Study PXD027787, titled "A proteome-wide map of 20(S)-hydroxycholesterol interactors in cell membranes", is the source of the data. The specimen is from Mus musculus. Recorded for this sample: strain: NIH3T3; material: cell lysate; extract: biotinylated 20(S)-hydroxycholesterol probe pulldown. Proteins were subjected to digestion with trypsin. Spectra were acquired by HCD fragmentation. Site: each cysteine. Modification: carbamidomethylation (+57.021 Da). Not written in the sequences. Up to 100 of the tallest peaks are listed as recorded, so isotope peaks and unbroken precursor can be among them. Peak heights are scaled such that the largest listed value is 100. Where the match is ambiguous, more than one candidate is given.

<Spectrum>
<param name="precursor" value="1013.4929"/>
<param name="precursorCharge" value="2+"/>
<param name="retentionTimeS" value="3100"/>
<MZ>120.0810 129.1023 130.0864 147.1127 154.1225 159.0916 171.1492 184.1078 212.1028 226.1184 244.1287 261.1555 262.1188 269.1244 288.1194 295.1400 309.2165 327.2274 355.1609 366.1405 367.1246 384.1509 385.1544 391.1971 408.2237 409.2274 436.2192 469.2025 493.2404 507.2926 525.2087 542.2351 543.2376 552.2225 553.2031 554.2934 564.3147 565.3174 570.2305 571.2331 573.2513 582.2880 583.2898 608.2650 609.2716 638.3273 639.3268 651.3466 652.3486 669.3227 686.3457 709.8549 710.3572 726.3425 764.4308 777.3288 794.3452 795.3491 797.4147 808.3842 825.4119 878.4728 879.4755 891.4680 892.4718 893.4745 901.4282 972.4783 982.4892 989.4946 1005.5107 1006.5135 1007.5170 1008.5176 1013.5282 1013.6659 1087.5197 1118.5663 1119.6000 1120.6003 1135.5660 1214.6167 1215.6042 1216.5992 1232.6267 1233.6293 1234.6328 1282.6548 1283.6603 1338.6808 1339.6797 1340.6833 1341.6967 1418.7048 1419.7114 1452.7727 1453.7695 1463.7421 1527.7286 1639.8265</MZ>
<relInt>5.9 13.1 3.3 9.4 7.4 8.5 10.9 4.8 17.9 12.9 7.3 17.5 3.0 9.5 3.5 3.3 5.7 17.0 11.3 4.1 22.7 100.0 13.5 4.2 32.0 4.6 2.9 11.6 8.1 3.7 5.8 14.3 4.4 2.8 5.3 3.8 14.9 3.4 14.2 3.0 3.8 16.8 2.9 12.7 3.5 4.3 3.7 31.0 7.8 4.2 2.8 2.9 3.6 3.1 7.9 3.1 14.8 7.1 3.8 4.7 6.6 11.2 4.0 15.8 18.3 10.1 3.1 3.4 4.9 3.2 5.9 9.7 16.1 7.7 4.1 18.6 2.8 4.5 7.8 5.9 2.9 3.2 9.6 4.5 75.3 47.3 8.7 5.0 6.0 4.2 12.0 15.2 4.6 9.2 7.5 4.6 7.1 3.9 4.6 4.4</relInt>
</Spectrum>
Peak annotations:
120.0810,Imm-F
129.1023,y1-H2O+
130.0864,y1-NH3+
147.1127,y1+
159.0916,Imm-W
244.1287,y2-NH3+
261.1555,y2+
269.1244,int PNG
355.1609,int PQE
384.1509,int PNGD
385.1544,int PNGD iso1
391.1971,y3-NH3+
408.2237,y3+
409.2274,y3+ iso1
436.2192,b4+
469.2025,int PQEN
493.2404,b5+
507.2926,y4+
564.3147,y5+
565.3174,y5+ iso1
570.2305,int PNGDW
571.2331,int PNGDW iso1
582.2880,int PQENI
583.2898,int PQENI iso1
608.2650,b6+
609.2716,b6+ iso1
651.3466,y6+
652.3486,y6+ iso1
669.3227,int PQENIS
709.8549,y12++
710.3572,y12++ iso1
764.4308,y7+
794.3452,b7+
795.3491,b7+ iso1
878.4728,y8+
879.4755,y8+ iso1
901.4282,y16++
1007.5170,y9+
1008.5176,y9+ iso1
1135.5660,y10+
1214.6167,y11-H2O+
1215.6042,y11-NH3+
1216.5992,y11-NH3+ iso1
1232.6267,y11+
1233.6293,y11+ iso1
1234.6328,y11+ iso2
1418.7048,y12+
1419.7114,y12+ iso1
Proposed peptide: [-17.0265]-QLPNGDWPQENISGVFNK
P(correct): 0.90
Other candidates: none
Chemical formula: C91H132N24O29 | Intensity explained: 63% | Bond coverage: 15 of 17 | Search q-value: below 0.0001 | Taxon: Mus musculus